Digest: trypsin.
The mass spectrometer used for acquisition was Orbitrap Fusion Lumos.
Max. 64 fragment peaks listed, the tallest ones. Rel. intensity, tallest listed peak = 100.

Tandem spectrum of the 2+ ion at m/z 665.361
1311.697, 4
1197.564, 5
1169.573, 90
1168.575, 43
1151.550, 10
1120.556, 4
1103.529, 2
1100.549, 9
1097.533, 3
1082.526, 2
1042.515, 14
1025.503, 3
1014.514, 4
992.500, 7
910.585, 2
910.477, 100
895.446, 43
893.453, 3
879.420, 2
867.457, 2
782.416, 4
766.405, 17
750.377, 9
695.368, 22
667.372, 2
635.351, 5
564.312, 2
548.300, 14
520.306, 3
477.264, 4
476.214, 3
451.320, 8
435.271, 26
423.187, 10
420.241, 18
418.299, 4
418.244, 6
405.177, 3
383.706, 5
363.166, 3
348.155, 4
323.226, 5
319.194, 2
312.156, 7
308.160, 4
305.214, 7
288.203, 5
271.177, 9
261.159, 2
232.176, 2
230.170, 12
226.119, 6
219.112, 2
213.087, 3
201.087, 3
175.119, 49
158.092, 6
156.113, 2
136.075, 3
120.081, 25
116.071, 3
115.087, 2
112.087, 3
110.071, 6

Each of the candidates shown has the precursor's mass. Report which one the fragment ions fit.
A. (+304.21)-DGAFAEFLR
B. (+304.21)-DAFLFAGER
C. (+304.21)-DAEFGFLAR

Chosen: A ((+304.21)-DGAFAEFLR).

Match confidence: confident
Identified fragments: {"imm. R-NH3": 112.087, "imm. F": 120.081, "y1-NH3": 158.092, "y1": 175.119, "int AE": 201.087, "int AF": 219.112, "int FL": 261.159, "y2-NH3": 271.177, "y2": 288.203, "cleaved tag": 305.214, "int FAE": 348.155, "y3-NH3": 418.244, "b1": 420.241, "y3": 435.271, "b2": 477.264, "a3": 520.306, "b3": 548.300, "y4": 564.312, "y5": 635.351, "a4": 667.372, "b4": 695.368, "b5": 766.405, "y6": 782.416, "a6": 867.457, "y8-NH3": 893.453, "b6": 895.446, "y8": 910.477, "b7": 1042.515}